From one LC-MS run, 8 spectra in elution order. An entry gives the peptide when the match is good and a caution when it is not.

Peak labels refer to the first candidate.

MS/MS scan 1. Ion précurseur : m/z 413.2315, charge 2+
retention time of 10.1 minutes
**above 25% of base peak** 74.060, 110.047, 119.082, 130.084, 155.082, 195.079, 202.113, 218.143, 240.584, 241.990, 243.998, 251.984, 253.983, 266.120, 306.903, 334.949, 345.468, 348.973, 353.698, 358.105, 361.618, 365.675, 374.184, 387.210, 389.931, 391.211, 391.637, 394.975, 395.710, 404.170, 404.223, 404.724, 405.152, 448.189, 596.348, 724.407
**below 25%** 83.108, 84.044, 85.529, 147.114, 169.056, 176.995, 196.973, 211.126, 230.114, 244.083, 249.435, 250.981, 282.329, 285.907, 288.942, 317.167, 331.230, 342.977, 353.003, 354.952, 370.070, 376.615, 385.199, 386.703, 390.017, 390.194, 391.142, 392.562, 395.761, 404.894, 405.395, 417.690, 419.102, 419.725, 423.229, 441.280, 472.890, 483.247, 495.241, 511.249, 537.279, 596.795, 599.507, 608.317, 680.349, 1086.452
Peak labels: y1 +K 147.114, y3 +LA 331.230, y5 +HQ 596.348, y6 +Q 724.407, b2 +TQ 230.114, b4 +HQ 495.241, b5 +L 608.317, y1-NH3 130.084, y4-H2O 441.280, a1 74.060, precursor-H2O^2 404.223, precursor-NH3^2 404.724, immonium Q-NH3 84.044
Proposed sequence: TQHQLAK
Estimated confidence: less likely

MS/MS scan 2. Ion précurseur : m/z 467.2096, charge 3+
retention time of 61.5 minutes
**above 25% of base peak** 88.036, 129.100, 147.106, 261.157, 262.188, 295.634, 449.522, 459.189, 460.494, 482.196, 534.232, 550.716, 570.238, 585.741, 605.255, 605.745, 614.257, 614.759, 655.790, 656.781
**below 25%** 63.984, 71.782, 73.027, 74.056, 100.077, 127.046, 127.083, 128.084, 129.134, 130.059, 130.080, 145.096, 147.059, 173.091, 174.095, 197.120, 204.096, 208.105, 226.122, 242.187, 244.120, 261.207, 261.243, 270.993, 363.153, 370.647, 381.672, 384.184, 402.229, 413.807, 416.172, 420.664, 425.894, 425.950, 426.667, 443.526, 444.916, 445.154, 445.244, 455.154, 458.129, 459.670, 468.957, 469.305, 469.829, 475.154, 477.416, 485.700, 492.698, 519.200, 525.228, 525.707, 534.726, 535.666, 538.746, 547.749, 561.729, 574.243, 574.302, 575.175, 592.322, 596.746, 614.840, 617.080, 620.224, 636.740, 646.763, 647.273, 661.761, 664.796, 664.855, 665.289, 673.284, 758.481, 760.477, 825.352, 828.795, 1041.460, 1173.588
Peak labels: nothing assigned
Proposed sequence: unidentified

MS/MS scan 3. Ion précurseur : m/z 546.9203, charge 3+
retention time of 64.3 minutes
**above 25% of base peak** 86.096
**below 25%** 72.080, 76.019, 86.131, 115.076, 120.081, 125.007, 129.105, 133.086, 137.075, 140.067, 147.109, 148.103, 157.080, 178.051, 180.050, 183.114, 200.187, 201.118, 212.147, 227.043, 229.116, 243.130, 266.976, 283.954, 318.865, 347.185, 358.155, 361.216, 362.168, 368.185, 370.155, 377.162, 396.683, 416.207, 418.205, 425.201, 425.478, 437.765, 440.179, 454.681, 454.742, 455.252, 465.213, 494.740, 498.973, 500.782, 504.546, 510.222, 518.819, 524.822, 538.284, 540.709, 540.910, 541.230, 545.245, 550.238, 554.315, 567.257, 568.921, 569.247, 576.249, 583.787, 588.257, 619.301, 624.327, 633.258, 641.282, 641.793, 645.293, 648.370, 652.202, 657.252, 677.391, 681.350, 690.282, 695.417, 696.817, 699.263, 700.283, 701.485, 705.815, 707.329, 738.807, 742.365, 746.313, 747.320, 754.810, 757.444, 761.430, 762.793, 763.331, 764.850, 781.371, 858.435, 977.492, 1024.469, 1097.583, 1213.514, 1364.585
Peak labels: nothing assigned
Proposed sequence: unknown

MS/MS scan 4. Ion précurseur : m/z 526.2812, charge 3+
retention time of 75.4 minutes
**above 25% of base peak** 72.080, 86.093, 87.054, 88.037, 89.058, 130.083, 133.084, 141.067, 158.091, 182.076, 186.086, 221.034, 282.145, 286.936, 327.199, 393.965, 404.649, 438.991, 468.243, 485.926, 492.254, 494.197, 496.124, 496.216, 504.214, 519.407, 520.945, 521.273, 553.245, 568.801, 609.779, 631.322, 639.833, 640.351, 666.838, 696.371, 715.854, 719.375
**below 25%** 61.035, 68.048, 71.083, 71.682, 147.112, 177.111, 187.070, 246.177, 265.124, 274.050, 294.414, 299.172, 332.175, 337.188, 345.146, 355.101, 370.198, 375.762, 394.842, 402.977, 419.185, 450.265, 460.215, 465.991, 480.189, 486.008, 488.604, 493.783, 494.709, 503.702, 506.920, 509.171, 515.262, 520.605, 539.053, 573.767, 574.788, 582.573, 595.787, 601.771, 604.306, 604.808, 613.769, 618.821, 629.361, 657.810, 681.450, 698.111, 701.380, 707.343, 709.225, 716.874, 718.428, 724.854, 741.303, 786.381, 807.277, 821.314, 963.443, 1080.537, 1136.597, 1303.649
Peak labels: nothing assigned
Proposed sequence: none found

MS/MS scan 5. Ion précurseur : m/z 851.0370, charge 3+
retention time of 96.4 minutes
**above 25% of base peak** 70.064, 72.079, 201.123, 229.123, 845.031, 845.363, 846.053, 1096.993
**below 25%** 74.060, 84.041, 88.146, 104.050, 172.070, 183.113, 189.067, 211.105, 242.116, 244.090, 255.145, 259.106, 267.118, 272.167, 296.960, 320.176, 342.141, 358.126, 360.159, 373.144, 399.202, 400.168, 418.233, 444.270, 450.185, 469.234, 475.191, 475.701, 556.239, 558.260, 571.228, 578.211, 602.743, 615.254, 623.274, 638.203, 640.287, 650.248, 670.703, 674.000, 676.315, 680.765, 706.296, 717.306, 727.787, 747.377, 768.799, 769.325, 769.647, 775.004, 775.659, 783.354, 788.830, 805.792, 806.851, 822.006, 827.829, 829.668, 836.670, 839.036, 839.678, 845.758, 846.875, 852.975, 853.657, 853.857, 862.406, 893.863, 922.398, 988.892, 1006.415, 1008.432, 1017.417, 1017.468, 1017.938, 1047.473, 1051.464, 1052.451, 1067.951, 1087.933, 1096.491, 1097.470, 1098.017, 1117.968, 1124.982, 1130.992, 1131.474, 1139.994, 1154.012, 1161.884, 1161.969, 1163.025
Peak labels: nothing assigned
Proposed sequence: none found

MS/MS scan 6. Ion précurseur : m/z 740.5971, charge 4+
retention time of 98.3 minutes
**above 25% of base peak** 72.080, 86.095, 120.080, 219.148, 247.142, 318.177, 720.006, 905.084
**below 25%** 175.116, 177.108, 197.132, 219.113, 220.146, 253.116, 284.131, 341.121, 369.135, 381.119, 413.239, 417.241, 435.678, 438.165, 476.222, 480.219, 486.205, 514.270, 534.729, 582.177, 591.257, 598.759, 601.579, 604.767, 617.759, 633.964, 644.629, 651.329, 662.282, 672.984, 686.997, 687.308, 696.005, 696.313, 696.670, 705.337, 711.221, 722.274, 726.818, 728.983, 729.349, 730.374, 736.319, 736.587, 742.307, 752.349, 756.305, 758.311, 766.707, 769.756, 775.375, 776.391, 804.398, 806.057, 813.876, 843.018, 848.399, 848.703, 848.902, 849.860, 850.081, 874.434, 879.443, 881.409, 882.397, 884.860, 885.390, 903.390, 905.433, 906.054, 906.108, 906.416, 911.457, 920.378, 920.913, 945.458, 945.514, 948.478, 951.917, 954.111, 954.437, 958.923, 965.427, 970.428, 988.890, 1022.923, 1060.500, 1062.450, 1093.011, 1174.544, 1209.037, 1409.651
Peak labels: nothing assigned
Proposed sequence: unidentified

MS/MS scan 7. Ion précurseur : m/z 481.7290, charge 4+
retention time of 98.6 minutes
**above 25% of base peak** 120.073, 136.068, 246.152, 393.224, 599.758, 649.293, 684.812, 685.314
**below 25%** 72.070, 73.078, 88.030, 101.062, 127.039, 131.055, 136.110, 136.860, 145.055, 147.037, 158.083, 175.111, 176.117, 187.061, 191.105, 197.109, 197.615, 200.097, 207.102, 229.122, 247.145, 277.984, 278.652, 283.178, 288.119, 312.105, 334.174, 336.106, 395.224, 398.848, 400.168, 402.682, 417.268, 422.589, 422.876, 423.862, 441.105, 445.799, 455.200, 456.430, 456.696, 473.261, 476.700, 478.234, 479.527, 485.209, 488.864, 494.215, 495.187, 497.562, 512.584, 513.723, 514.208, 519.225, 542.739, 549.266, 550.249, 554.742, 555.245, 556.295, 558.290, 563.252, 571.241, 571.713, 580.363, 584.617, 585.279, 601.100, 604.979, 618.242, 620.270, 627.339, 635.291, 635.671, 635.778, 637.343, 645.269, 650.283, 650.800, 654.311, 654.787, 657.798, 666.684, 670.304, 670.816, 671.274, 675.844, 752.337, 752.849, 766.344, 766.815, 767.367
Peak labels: nothing assigned
Proposed sequence: no confident match

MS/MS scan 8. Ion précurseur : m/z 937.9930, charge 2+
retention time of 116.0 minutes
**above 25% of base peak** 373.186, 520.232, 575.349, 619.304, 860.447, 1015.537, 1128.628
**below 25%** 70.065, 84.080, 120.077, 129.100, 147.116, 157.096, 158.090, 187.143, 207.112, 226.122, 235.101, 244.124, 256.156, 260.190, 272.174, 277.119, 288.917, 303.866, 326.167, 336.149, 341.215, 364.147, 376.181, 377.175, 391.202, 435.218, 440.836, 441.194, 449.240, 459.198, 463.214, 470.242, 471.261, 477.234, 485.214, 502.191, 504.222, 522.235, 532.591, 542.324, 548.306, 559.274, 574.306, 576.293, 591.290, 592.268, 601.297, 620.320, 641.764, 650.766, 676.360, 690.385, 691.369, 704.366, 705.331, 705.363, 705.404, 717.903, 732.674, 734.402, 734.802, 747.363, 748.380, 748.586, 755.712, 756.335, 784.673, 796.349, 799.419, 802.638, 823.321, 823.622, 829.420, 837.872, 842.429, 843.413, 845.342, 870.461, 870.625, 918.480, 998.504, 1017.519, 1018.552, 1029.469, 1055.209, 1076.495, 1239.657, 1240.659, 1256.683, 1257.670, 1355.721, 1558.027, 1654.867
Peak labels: y1 +K 147.116, y2 +I 260.190, y5 +PAF 575.349, y6 +D 690.385, y8 +EV 918.480, y9 +P 1015.537, y10 +L 1128.628, y11 +Q 1256.683, b1 +[Carbamyl]-L 157.096, b2 +S 244.124, b3 +F 391.202, b4 +E 520.232, b5 +V 619.304, b6 +Q 747.363, b7 +L 860.447, y9-NH3 998.504, y11-NH3 1239.657, y11-NH3^2 620.320, y13-NH3^2 734.402, b2-H2O 226.122, b3-H2O 373.186, b5-H2O 601.297, b7-H2O 842.429, b7-NH3 843.413, a1 129.100, FE internal 277.119, PEV internal 326.167, VQL internal 341.215, SFE internal 364.147, FEV internal 376.181, PEVD internal 441.194, SFEV internal 463.214, immonium P 70.065, immonium K-NH3 84.080, y11-NH3+i 1240.659
Proposed sequence: [Carbamyl]-LSFEVQLPEVDPAFIK
Estimated confidence: highly likely

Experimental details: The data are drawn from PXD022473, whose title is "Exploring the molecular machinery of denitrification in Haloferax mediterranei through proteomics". Source species: Haloferax mediterranei ATCC 33500. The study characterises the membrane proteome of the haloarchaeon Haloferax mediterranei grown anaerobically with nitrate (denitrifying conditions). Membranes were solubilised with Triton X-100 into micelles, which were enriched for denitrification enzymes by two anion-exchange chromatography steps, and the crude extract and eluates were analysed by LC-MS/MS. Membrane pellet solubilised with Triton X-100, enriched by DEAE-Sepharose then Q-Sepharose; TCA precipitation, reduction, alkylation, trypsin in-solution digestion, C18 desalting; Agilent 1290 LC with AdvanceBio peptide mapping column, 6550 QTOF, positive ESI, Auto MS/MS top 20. Recorded for this sample: strain: R-4 (ATCC 33500); material: membrane fraction (detergent micelles); genotype: wild type; treatment: anaerobic with 50 mM nitrate (denitrifying); time: 6 days anaerobic incubation; medium: 20% salt water with 0.5% yeast extract; extract: Triton X-100 solubilised membrane proteins; method: reversed-phase peptide LC, positive ESI QTOF, Auto MS/MS. The protein sample was treated with trypsin for digestion. Fragmentation was done with CID.